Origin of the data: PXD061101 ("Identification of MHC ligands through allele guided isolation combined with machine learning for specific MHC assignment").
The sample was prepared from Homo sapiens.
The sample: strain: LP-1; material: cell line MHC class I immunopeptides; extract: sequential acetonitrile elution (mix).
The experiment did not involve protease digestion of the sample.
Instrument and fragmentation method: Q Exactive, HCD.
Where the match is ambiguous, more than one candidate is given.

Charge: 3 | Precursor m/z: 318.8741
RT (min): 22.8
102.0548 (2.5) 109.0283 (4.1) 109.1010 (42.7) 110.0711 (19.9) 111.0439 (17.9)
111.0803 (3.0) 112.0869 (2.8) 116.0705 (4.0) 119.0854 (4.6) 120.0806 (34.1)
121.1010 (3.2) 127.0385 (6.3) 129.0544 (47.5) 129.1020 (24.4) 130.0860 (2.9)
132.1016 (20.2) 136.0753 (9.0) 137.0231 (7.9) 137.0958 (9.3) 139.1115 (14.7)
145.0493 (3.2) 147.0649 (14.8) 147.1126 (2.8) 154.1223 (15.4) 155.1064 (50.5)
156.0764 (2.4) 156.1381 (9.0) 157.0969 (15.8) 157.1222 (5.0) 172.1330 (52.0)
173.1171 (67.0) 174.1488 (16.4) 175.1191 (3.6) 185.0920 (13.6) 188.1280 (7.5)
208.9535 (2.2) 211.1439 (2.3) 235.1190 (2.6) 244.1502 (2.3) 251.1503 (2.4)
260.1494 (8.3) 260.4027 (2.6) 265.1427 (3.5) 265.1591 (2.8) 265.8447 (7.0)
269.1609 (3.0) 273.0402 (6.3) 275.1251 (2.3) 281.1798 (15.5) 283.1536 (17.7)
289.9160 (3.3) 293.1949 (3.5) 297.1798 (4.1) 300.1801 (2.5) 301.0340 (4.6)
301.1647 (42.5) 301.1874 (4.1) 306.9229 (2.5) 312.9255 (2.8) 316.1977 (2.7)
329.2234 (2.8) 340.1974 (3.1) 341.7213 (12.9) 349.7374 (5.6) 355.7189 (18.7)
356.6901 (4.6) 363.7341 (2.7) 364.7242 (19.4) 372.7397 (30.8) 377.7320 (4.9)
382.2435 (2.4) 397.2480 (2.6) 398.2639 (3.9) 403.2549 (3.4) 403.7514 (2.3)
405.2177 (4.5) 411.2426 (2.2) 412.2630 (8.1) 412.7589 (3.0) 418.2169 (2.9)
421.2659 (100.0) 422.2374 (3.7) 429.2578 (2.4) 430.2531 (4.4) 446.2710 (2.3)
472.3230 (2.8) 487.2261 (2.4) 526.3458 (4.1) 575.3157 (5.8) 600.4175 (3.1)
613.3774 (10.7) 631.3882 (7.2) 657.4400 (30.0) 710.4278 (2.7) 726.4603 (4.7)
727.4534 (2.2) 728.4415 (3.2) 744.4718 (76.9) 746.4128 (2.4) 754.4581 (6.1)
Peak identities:
132.1016: y(1) +I
472.3230: y(4) +RAL
600.4175: y(5) +K
657.4400: y(6) +G
329.2234: y(6)^2
744.4718: y(7) +S
372.7397: y(7)^2
421.2659: y(8)^2 +P
281.1798: y(8)^3
211.1439: b(2) +IP
710.4278: b(7)
355.7189: b(7)^2
412.2630: b(8)^2 +L
726.4603: y(7)-18
363.7341: y(7)-18^2
403.2549: b(8)-18^2
403.7514: b(8)-17^2
429.2578: int(SGKR)
112.0869: imm. R-17
Peptide: IPSGKRALI
Conf.: high
Could also be: none close
Modified residues: none
Molecular formula: C43H79N13O11
Mass error: -1.8 ppm
Source protein: Abl interactor 1 (ABI1, Q8IZP0)
Protein positions: 12-20
Protein's organism: Homo sapiens
Residues the ladder does not order: R6-A7